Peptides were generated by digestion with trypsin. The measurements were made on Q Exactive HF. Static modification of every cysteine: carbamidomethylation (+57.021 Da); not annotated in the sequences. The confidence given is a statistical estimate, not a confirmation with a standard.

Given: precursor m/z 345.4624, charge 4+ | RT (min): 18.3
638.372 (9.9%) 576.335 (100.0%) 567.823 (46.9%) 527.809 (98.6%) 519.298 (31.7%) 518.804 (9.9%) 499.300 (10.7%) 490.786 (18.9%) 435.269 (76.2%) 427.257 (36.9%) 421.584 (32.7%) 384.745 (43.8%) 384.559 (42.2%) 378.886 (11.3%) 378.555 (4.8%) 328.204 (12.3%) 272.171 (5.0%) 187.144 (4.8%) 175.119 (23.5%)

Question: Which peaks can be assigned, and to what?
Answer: y_1 = 175.119; y_2 = 272.171; y_5^2+ = 328.204; y_10^3+ = 384.559; y_6^2+ = 384.745; y_11^3+ = 427.257; y_7^2+ = 435.269; y_8-17^2+ = 490.786; y_8^2+ = 499.300; y_9-18^2+ = 518.804; y_9-17^2+ = 519.298; y_9^2+ = 527.809; y_10-17^2+ = 567.823; y_10^2+ = 576.335; y_5-17 = 638.372

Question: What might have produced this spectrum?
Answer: VKPGQTIQVRPR
Estimated confidence: 99%

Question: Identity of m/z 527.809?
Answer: m/z 527.809 = y_9^2+; the last 9 residues (GQTIQVRPR), charge 2+.